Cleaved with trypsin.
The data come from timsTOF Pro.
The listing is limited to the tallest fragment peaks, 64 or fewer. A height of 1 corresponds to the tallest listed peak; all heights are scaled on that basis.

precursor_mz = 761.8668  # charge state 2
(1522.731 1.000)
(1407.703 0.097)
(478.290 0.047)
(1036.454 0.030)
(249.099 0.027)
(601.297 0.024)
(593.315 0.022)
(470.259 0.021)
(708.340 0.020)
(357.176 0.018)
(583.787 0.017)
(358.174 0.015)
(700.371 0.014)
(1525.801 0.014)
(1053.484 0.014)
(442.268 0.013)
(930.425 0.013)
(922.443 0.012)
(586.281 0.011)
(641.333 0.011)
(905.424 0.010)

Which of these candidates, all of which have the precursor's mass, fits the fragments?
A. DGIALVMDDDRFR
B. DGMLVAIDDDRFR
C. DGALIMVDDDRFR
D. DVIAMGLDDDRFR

DGALIMVDDDRFR, labeled C. b and y ions matched to peaks: 10 for A, 6 for B, 12 for C and 6 for D.

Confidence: 99%
Identified fragments: [(357.176, "b4"), (442.268, "a5"), (470.259, "b5"), (478.290, "y3"), (583.787, "y9^2"), (593.315, "y4"), (601.297, "b6"), (700.371, "b7"), (708.340, "y5"), (905.424, "y7-17"), (922.443, "y7"), (930.425, "b9"), (1036.454, "y8-17"), (1053.484, "y8"), (1407.703, "y12"), (1522.731, "parent")]